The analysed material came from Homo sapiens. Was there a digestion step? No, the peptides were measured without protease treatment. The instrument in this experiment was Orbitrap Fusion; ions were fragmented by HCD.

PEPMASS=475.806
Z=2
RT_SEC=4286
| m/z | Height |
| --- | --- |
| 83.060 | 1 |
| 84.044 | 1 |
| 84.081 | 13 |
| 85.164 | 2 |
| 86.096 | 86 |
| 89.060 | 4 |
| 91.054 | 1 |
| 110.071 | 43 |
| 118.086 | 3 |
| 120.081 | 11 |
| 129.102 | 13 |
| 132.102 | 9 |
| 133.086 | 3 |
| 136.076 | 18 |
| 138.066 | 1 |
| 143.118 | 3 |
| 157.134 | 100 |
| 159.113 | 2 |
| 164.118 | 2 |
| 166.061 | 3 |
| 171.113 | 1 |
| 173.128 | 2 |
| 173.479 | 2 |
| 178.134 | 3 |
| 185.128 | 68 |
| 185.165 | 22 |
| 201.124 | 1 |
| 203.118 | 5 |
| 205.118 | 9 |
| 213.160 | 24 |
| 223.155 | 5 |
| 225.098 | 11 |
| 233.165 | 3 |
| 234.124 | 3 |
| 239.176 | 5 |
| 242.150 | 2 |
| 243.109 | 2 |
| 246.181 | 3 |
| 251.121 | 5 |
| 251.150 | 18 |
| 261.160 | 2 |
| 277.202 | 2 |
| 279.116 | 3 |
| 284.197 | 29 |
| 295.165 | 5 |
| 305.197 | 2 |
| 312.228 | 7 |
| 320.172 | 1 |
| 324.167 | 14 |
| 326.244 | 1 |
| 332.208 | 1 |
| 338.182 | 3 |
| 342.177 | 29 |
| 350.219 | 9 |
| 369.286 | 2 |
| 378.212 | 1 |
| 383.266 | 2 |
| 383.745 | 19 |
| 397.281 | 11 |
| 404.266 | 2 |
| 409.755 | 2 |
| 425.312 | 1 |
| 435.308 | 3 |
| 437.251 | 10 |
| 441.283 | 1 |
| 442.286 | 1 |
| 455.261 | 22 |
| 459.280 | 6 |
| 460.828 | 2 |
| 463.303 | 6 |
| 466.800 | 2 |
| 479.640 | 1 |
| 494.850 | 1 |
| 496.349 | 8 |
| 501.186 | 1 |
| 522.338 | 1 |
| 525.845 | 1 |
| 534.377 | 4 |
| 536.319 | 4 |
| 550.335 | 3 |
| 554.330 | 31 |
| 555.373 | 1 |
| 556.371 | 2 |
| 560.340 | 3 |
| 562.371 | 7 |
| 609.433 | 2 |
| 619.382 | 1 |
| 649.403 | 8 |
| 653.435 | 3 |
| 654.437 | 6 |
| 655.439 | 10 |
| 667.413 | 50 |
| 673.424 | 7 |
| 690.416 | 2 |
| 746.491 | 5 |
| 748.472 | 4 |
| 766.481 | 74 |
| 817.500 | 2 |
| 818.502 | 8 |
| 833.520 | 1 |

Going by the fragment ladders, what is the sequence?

Precursor (2+) at m/z 475.806: neutral mass 949.597 Da.

y fragments, read from the C-terminus, starting with one water and one proton (19.018):
y1 118.086: +99.068 = V
y2 205.118: +87.032 = S
y3 342.177: +137.059 = H
y4 455.261: +113.084 = L/I
y5 554.330: +99.069 = V
y6 667.413: +113.083 = L/I
y7 766.481: +99.068 = V
Delta (MH+ - last y): 184.12 = perhaps A + L/I (order unknown)

The b ladder begins at 1.007 (a proton) and is read from the N-terminus:
b2 185.128: +184.121 = perhaps A + L/I (order unknown)
b3 284.197: +99.069 = V
b4 397.281: +113.084 = L/I
b5 496.349: +99.068 = V
b6 609.433: +113.084 = L/I
b7 746.491: +137.058 = H
b8 833.520: +87.029 = S
Step from the final b ion to the whole peptide (MH+ - H2O): 99.07 = V

From these steps alone: [gap 184.121]VLVLHSV. L stands for leucine or isoleucine, which have the same mass.

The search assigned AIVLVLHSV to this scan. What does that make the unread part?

184.121 = AI (calculated 184.121)
Total: 949.596 Da calculated, 949.597 Da from the precursor.

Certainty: 99%
Peak identities:
118.086  y1 +V
205.118  y2 +S
342.177  y3 +H
455.261  y4 +L
554.330  y5 +V
667.413  y6 +L
766.481  y7 +V
383.745  y7++
185.128  b2 +AI
284.197  b3 +V
397.281  b4 +L
496.349  b5 +V
609.433  b6 +L
746.491  b7 +H
833.520  b8 +S
324.167  y3-H2O
437.251  y4-H2O
536.319  y5-H2O
649.403  y6-H2O
748.472  y7-H2O
157.134  a2
369.286  a4
466.800  p-H2O++
185.165  int(IV-CO)
213.160  int(IV)
223.155  int(LH-CO)
225.098  int(HS)
251.150  int(LH)
312.228  int(VLV)
320.172  int(LHS-H2O)
326.244  int(IVL)
338.182  int(LHS)
350.219  int(VLH)
425.312  int(IVLV)
463.303  int(LVLH)
86.096  imm(L/I)
110.071  imm(H)